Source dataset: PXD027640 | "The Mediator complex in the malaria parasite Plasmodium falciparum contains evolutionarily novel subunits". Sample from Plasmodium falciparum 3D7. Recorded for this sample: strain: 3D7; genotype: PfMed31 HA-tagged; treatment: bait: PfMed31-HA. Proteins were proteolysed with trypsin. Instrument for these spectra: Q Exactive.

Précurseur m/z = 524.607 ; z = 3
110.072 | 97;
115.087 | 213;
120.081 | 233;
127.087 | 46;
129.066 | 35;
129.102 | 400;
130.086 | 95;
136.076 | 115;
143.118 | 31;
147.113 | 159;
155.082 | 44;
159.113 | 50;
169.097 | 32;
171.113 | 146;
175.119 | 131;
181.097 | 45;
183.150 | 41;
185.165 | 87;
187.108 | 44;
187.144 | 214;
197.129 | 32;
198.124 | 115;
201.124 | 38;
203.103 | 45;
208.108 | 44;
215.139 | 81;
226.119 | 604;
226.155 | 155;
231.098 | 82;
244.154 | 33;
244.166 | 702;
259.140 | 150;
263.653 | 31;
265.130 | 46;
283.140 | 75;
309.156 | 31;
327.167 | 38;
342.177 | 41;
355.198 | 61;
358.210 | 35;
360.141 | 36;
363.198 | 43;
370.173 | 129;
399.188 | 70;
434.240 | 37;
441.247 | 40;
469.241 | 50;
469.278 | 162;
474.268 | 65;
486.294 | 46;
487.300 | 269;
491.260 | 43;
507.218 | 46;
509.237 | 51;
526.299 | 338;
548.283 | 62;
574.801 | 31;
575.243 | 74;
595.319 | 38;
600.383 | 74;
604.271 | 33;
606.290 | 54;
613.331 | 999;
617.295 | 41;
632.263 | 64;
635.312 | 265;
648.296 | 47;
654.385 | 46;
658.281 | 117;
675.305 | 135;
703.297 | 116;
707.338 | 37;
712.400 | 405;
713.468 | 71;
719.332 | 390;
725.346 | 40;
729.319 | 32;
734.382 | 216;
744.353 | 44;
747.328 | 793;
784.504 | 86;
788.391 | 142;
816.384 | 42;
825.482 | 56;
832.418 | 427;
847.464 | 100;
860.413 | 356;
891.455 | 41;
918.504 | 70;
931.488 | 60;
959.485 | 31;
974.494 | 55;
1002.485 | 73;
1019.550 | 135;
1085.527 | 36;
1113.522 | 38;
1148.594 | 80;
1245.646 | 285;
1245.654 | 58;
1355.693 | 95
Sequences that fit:
  TPQPETAIVSGPQPK and a sodium ion in place of a proton (+21.982 Da), position not fixed by the fragments | 90%
Protein's organism: Plasmodium falciparum | Neutral mass: 1570.799 Da
Peak annotations:
  147.113 y1 +K
  244.166 y2 +P
  469.278 y4 +PQ
  526.299 y5 +G
  263.653 y5++
  613.331 y6 +S
  712.400 y7 +V
  825.482 y8 +I
  1148.594 y11 +E(na)TA
  574.801 y11++
  1245.646 y12 +P
  327.167 b3 +TPQ
  575.243 b5 +PE(na)
  747.328 b7 +TA
  860.413 b8 +I
  959.485 b9 +V
  129.102 y1-H2O
  130.086 y1-NH3
  226.155 y2-H2O
  355.198 y3-NH3
  595.319 y6-H2O
  1355.693 y13-H2O
  181.097 b2-H2O
  309.156 b3-H2O
  658.281 b6-H2O
  729.319 b7-H2O
  1085.527 b11-H2O
  171.113 a2
  719.332 a7
  832.418 a8
  931.488 a9
  127.087 int(GP-CO)
  155.082 int(GP)
  159.113 int(VS-CO)
  169.097 int(VS-H2O)
  187.108 int(VS)
  198.124 int(PQ-CO)
  226.119 int(PQ)
  283.140 int(GPQ)
  370.173 int(SGPQ)